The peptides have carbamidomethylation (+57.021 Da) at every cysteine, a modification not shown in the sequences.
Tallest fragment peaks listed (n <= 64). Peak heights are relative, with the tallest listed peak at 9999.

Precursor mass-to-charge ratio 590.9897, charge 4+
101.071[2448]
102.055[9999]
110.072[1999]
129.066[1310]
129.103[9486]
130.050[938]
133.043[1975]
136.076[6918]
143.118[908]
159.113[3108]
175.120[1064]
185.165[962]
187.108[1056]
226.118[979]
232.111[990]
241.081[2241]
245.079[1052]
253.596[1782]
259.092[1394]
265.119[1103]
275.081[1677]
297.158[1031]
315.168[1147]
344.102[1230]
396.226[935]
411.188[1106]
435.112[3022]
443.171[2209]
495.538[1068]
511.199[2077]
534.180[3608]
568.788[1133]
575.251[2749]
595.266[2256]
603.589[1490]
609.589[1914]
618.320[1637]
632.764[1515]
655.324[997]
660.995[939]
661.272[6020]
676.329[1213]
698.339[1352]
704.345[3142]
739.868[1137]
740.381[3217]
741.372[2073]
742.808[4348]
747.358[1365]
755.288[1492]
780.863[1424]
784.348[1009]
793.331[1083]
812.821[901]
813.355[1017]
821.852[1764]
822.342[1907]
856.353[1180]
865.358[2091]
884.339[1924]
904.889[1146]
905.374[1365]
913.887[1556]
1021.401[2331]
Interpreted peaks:
175.120: y1
595.266: y4
755.288: y5
884.339: y6
1021.401: y7
511.199: y7++
575.251: y8++
632.764: y9++
661.272: y10++
742.808: y11++
495.538: y11+++
793.331: y12++
821.852: y13++
865.358: y14++
913.887: y15++
609.589: y15+++
275.081: b2
435.112: b3
534.180: b4
856.353: y14-H2O++
904.889: y15-H2O++
905.374: y15-NH3++
133.043: a1
265.119: TY internal
102.055: E immonium
110.072: H immonium
136.076: Y immonium
Match: CNCVPSGTYGN[Deamidated]KHECPCYR as its M+1 isotope - high
Modifications: deamidation on N11; Calculated monoisotopic mass: 2358.9238 Da; Stretches of unproven order: C1-N2, P16-Y18

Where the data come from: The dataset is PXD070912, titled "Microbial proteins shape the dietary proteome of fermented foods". Bead-beating lysis in 5% SDS, S-Trap digestion with trypsin, 1 µg peptides on 75 cm PepMap C18 nanoLC, 140 min gradient, Orbitrap Exploris 480 DDA top-15. Conditions of this sample: material: tempeh; extract: SDS lysate, S-Trap tryptic peptides. Proteins were cut into peptides with trypsin. MS/MS on Orbitrap Exploris 480, fragmentation by HCD.